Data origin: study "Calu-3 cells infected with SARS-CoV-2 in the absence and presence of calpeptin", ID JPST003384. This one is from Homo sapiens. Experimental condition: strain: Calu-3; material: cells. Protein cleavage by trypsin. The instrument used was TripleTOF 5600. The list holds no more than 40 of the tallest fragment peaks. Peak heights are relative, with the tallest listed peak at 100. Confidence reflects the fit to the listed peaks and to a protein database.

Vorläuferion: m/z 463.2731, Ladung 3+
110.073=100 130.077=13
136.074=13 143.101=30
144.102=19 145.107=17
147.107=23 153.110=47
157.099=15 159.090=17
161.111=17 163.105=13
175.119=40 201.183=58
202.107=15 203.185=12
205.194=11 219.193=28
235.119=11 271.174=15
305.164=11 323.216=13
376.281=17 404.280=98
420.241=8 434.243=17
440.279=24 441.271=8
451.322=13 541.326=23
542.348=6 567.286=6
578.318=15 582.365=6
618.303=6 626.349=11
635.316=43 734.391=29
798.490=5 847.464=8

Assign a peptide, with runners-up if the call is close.
(itraq8)-VHLVGQGAFR, probability 95%

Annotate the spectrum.
175.119 (y1+) | 635.316 (y6+) | 734.391 (y7+) | 847.464 (y8+) | 404.280 (b1+) | 271.174 (b2++) | 305.164 (y2-NH3+) | 618.303 (y6-NH3+) | 376.281 (a1+) | 110.073 (Imm-H)

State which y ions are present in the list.
y1, y6, y7 and y8.

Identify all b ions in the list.
b1 and b2.